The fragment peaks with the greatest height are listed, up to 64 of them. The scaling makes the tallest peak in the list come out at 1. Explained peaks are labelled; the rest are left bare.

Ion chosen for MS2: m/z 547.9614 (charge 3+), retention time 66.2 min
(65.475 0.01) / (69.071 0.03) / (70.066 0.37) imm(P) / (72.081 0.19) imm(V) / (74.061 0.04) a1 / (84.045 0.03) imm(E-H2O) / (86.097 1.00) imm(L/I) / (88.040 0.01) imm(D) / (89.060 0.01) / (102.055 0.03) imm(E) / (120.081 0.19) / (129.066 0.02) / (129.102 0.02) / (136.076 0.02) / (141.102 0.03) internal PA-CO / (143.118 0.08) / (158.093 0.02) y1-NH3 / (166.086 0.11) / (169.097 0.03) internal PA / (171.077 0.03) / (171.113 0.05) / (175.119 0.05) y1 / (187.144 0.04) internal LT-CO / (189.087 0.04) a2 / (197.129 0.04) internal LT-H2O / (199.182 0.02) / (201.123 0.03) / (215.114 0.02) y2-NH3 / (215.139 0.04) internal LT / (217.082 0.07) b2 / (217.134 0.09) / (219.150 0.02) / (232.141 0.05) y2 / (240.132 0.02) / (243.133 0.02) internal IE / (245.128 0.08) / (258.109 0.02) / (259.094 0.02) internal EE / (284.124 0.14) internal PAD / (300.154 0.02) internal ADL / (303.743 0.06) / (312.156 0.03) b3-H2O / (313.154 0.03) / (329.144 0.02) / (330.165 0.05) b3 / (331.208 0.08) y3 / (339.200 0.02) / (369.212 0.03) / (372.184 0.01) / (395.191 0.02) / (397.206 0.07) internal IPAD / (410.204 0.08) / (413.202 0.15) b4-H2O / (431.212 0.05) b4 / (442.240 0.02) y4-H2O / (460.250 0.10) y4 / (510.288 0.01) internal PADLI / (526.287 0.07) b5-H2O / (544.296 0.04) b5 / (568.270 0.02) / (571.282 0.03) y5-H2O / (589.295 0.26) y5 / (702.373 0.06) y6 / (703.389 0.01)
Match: TDLTIPADLIEEVGR (prob. 99%)
Modifications: none; Mass error: +0.2 ppm; Intensity explained: 74%; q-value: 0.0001; Protein: Phenylalanine--tRNA ligase beta subunit (pheT, A0A3F3H4E8); Location: 471-485; Neutral mass: 1640.862 Da

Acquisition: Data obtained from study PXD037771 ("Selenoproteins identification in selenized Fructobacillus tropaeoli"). The biological material was derived from Fructobacillus tropaeoli. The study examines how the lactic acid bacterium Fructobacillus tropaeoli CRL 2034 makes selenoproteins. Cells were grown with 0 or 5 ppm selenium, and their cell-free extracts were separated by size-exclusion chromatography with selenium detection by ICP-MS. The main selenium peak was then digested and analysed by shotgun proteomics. Conditions of this sample: strain: CRL 2034; material: cell-free extract; medium: MRSf; time: 24 h growth; extract: size-exclusion chromatography selenium peak fraction, trypsin digest. Digestion: trypsin. Fragmentation by HCD; spectra measured on Q Exactive HF.